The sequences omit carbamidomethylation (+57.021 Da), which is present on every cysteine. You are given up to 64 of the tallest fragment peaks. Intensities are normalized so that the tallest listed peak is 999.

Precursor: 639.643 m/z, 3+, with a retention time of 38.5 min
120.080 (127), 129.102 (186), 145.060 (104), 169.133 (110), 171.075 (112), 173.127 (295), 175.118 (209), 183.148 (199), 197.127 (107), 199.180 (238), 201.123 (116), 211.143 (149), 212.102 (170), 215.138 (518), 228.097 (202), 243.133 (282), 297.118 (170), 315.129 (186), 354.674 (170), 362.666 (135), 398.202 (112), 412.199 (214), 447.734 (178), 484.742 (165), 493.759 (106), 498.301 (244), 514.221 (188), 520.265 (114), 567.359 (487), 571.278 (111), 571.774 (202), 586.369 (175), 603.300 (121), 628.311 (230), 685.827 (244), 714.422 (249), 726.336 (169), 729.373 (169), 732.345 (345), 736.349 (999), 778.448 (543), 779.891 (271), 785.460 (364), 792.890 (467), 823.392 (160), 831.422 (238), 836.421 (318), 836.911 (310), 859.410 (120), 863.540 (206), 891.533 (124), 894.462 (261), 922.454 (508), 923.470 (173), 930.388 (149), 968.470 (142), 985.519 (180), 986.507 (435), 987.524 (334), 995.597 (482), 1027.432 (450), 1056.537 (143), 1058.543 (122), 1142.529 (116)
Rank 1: GSTSITDLSSHVEEAVER
Match confidence: confident, 99%
Modified residues: none
Theoretical neutral mass: 1915.9123 Da
Share of listed intensity explained: 28%
Bonds covered: 12 of 17
Order taken from the database: G1-S2, E14-E17
Peak assignments:
120.080 127 unknown
129.102 186 unknown
145.060 104 b2+
169.133 110 unknown
171.075 112 unknown
173.127 295 unknown
175.118 209 y1+
183.148 199 unknown
197.127 107 unknown
199.180 238 unknown
201.123 116 unknown
211.143 149 unknown
212.102 170 unknown
215.138 518 unknown
228.097 202 b3-H2O+
243.133 282 unknown
297.118 170 unknown
315.129 186 b4-H2O+
354.674 170 unknown
362.666 135 unknown
398.202 112 unknown
412.199 214 unknown
447.734 178 unknown
484.742 165 y8++
493.759 106 unknown
498.301 244 unknown
514.221 188 unknown
520.265 114 unknown
567.359 487 unknown
571.278 111 unknown
571.774 202 y10++
586.369 175 unknown
603.300 121 y5+
628.311 230 y11++
685.827 244 y12++
714.422 249 unknown
726.336 169 unknown
729.373 169 unknown
732.345 345 y6+
736.349 999 y13++
778.448 543 unknown
779.891 271 unknown
785.460 364 unknown
792.890 467 y14++
823.392 160 unknown
831.422 238 y7+
836.421 318 y15++
836.911 310 unknown
859.410 120 unknown
863.540 206 unknown
891.533 124 unknown
894.462 261 unknown
922.454 508 unknown
923.470 173 unknown
930.388 149 unknown
968.470 142 y8+
985.519 180 unknown
986.507 435 unknown
987.524 334 unknown
995.597 482 unknown
1027.432 450 unknown
1056.537 143 unknown
1058.543 122 unknown
1142.529 116 y10+

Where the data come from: The peptides come from proteins digested with trypsin. Peptides were fragmented with HCD and the spectra were recorded on Orbitrap Exploris 480.